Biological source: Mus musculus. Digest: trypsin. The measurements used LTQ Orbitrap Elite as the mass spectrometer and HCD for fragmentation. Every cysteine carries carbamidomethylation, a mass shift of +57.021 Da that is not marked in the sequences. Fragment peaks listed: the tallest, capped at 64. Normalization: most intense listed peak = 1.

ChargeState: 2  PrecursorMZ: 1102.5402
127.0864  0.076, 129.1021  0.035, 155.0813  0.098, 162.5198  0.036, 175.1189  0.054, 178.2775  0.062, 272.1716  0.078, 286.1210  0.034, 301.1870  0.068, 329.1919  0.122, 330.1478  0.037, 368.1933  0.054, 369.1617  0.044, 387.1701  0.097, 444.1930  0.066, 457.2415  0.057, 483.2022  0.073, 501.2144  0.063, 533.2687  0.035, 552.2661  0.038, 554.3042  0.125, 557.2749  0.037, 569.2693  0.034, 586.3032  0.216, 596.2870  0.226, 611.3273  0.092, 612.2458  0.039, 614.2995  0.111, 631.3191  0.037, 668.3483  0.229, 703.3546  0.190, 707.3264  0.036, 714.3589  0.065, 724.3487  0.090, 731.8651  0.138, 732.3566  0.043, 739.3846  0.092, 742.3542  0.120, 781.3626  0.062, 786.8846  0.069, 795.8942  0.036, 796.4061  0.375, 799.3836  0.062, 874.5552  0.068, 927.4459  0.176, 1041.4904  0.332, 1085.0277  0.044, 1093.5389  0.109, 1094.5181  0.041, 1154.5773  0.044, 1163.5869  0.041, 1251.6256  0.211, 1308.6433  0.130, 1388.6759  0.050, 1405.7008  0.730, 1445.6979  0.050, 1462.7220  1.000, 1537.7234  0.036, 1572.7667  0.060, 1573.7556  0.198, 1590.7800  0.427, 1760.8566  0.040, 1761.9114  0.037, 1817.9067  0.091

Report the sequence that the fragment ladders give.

The 2+ precursor ion, m/z 1102.5402, has neutral mass 2203.066 Da.

Starting from water plus a proton (19.018), the y series reads from the C-terminus:
y1 175.1189: +156.1011 = R
y2 272.1716: +97.0527 = P
y3 329.1919: +57.0203 = G
y5 554.3042: +225.1123 = a gap (could be P + Q, in either order)
y6 611.3273: +57.0231 = G
y7 668.3483: +57.0210 = G
y8 739.3846: +71.0363 = A
y9 796.4061: +57.0215 = G
y10 927.4459: +131.0398 = M
y11 1041.4904: +114.0445 = N
y12 1154.5773: +113.0869 = L/I
y13 1251.6256: +97.0483 = P
y14 1308.6433: +57.0177 = G
y15 1405.7008: +97.0575 = P
y16 1462.7220: +57.0212 = G
y17 1590.7800: +128.0580 = Q
y? 1817.9067: +227.1267 = a gap (could be A + R, or L/I + N, or Q + V, in either order)
From the final y ion to the full peptide (MH+): 386.17 = a gap of unknown composition

Series: b; read from: N-terminus; start: a proton (1.007):
b2 155.0813: +154.0740 = a gap (could be G + P, in either order)
b3 286.1210: +131.0397 = M
b4 387.1701: +101.0491 = T
b5 444.1930: +57.0229 = G
b6 501.2144: +57.0214 = G
b7 614.2995: +113.0851 = L/I
b8 742.3542: +128.0547 = Q
b9 799.3836: +57.0294 = G
b? 1163.5869: +364.2033 = a gap of unknown composition

These steps get as far as [154.0740]MTGGLQGPGPLNMGAGG[225.1123]GPR, leaving the gaps open. L = Leu or Ile.

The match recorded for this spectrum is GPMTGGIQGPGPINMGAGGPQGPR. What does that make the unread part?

The gap of 154.0740 is GP, calculated 154.074.
The gap of 225.1123 is PQ, calculated 225.111.
Its calculated mass is 2203.063 Da, and the precursor gives 2203.066.

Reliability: 0.99
Peak annotations: a2 (127.0864), b2 (155.0813), y1 (175.1189), y2 (272.1716), b3 (286.1210), y3 (329.1919), PMT internal (330.1478), b4-H2O (369.1617), b4 (387.1701), b5 (444.1930), b6-H2O (483.2022), b6 (501.2144), y5 (554.3042), PMTGGI internal (557.2749), a7 (586.3032), b7-H2O (596.2870), y6 (611.3273), b7 (614.2995), y7 (668.3483), y15^2 (703.3546), a8 (714.3589), b8-H2O (724.3487), y16^2 (731.8651), y8 (739.3846), b8 (742.3542), b9-H2O (781.3626), y17^2 (795.8942), y9 (796.4061), b9 (799.3836), y10 (927.4459), y11 (1041.4904), precursor-H2O^2 (1093.5389), y12 (1154.5773), b13 (1163.5869), y13 (1251.6256), y14 (1308.6433), y15-NH3 (1388.6759), y15 (1405.7008), y16-NH3 (1445.6979), y16 (1462.7220), y17-NH3 (1573.7556), y17 (1590.7800), y20 (1817.9067)